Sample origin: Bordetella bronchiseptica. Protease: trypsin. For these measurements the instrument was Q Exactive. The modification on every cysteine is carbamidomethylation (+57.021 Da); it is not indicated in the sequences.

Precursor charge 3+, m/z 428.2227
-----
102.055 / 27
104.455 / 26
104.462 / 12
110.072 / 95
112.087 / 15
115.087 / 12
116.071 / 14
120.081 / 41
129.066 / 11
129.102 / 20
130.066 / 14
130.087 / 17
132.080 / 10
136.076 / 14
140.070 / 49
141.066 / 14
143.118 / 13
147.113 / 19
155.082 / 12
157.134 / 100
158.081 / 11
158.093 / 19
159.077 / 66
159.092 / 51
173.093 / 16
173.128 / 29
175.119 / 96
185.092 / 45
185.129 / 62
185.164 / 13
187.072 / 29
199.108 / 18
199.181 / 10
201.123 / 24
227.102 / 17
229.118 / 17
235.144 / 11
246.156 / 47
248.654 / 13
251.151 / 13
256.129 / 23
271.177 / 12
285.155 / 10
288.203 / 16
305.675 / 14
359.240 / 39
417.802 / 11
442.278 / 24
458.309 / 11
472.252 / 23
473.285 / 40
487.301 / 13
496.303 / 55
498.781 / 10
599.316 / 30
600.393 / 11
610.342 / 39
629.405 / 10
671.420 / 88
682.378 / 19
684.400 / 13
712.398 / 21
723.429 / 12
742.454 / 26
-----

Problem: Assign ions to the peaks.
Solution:
ion	m/z
a1	102.055
H immonium	110.072
R-17 immonium	112.087
y1-17	158.093
W immonium	159.092
y1	175.119
y2	246.156
y4(2+)	248.654
y3	359.240
y4	496.303
y5	682.378

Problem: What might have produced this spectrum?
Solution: ETVEAAWHIAR (confidence 0.98)